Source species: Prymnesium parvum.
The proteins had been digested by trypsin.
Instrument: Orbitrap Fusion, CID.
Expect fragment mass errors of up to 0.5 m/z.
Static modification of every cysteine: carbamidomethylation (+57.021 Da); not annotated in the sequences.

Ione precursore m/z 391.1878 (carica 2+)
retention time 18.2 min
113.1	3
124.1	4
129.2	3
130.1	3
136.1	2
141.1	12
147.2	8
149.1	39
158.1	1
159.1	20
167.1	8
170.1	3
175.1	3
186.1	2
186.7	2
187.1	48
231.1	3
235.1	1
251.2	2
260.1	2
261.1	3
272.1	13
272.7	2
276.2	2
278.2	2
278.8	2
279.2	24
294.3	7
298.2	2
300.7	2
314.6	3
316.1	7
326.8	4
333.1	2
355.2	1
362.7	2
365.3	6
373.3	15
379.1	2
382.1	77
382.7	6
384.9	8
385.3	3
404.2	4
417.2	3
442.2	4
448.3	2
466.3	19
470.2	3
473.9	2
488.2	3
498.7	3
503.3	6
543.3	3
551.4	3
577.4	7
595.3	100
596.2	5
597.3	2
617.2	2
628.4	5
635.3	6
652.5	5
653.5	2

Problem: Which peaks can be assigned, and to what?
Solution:
129.2	y1-H2O+
147.2	y1+
159.1	a2+
187.1	b2+
294.3	y2+
316.1	b3+
362.7	y6++
365.3	y3+
382.1	precursor-H2O++
417.2	b4+
466.3	y4+
470.2	b5-H2O+
488.2	b5+
577.4	y5-H2O+
595.3	y5+
596.2	y5+ M+1
617.2	b6-H2O+
635.3	b6+

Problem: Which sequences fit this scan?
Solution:
- GEETAFK (99%)

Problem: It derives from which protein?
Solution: Amine oxidase (AB1Y20_008853, A0AB34IUJ0), residues 37 to 43.

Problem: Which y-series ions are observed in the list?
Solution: y1, y2, y3, y4, y5 and y6.